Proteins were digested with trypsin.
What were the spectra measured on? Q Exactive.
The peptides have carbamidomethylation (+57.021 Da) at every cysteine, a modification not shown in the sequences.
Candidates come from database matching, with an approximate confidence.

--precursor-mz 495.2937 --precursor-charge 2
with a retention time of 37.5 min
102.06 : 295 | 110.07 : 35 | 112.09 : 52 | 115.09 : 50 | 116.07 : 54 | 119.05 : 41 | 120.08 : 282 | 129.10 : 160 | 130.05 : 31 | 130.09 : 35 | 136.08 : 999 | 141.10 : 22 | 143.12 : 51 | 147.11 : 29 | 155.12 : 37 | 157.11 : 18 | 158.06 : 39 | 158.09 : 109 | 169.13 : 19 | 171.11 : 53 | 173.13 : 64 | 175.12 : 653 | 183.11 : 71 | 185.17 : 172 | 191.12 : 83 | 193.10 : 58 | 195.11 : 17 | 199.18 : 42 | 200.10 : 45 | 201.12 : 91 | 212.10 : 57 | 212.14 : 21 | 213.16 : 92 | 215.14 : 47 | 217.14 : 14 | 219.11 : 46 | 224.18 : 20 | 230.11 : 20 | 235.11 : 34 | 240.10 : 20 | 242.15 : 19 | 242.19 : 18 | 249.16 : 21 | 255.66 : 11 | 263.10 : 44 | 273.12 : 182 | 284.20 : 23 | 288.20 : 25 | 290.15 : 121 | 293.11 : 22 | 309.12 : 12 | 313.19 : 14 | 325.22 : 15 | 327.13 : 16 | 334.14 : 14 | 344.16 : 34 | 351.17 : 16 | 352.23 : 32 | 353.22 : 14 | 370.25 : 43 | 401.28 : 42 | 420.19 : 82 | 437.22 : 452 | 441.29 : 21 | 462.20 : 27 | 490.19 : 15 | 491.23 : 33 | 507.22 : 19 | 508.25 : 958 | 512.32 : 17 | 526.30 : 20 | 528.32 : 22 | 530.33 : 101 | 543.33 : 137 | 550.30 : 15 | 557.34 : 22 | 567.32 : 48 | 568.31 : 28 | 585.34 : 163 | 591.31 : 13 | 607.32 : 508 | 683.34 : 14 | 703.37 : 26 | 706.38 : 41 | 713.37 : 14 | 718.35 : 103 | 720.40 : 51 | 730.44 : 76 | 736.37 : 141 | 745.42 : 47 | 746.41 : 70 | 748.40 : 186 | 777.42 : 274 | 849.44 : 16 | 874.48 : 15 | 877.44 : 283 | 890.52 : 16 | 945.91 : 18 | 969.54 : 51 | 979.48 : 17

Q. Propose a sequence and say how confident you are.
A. VIAYPSIAR (strong, 90%)

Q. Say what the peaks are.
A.
175.12: y1
543.33: y5
706.38: y6
777.42: y7
890.52: y8
213.16: b2
284.20: b3
157.11: y1-H2O
158.09: y1-NH3
526.30: b5-H2O
185.17: a2
112.09: Imm-R-NH3
136.08: Imm-Y
Probable co-eluting peptide: KLQASGYEVAFDR, 3+, precursor 495.26. Ions: b2 242.19, y2 290.15, b3 370.25, y3 437.22, b4 441.29, y4 508.25, b5 528.32, b6 585.34, y5 607.32, b7 748.40, b8 877.44